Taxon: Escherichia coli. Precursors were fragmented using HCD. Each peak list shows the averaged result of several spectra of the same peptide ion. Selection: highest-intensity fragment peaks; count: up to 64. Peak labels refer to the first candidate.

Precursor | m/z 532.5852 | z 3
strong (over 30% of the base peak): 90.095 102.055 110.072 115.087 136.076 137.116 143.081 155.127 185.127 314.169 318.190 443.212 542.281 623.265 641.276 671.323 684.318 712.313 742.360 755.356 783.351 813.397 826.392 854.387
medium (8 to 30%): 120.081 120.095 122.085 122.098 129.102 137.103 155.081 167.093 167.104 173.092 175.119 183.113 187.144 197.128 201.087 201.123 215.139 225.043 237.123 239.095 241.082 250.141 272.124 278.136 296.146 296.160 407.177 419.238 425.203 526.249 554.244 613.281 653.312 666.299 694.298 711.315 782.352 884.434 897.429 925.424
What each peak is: 185.127 is y1 +R(+10.01), 314.169 is y2 +E, 443.212 is y3 +E, 542.281 is y4 +V, 671.323 is y5 +E, 742.360 is y6 +A, 813.397 is y7 +A, 884.434 is y8 +A, 296.160 is b2 +R(+10.01)E, 425.203 is b3 +E, 554.244 is b4 +E, 641.276 is b5 +S, 712.313 is b6 +A, 783.351 is b7 +A, 854.387 is b8 +A, 925.424 is b9 +A, 653.312 is y5-H2O, 623.265 is b5-H2O, 694.298 is b6-H2O, 526.249 is a4, 613.281 is a5, 684.318 is a6, 755.356 is a7, 826.392 is a8, 897.429 is a9, 115.087 is int AA-CO, 143.081 is int AA, 173.092 is int AE-CO, 201.087 is int AE, 272.124 is int AAE, 102.055 is imm. E
Top hit: R(+10.01)EEESAAAAEVEER(+10.01)
Conf.: 0.99
Competing matches: none
Modified residues: a heavy SILAC label on R1 and a heavy SILAC label on R14
Calculated mass: 1594.7338 Da
Intensity explained: 66%
Bonds covered: 12 of 13
Protein match: DNA-binding protein H-NS (hns, P0ACF8)
Residues: 41-54